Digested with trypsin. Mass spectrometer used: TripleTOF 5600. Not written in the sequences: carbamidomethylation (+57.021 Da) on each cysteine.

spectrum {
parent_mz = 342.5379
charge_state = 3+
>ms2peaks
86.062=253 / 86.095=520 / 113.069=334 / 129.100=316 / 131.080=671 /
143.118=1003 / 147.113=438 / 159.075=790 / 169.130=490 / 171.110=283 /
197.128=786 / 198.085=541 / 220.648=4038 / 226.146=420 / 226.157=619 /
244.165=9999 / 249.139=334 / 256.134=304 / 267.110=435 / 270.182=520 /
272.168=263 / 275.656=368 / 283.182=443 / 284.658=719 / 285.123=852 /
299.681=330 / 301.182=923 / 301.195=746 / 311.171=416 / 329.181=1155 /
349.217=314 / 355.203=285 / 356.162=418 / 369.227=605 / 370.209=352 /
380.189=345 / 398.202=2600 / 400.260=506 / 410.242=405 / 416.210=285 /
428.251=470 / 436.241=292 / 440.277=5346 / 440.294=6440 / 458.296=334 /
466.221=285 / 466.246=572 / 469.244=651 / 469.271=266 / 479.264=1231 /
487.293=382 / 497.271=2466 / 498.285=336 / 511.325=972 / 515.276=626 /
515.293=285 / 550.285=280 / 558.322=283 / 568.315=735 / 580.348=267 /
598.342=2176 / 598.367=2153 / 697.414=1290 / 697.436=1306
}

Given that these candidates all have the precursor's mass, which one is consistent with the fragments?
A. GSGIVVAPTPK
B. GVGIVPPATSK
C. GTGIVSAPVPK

C fits best. Matched b and y ions stand at 2 for A, 1 for B and 13 for C.

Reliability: very strong
Marked peaks: 147.113: y1 +K, 244.165: y2 +P, 440.294: y4 +PV, 220.648: y4 2+, 511.325: y5 +A, 598.367: y6 +S, 299.681: y6 2+, 697.414: y7 +V, 349.217: y7 2+, 159.075: b2 +GT, 329.181: b4 +GI, 428.251: b5 +V, 515.276: b6 +S, 226.157: y2-H2O, 580.348: y6-H2O, 198.085: b3-H2O, 311.171: b4-H2O, 410.242: b5-H2O, 497.271: b6-H2O, 568.315: b7-H2O, 131.080: a2, 197.128: int(PV), 270.182: int(GIV), 86.095: imm L/I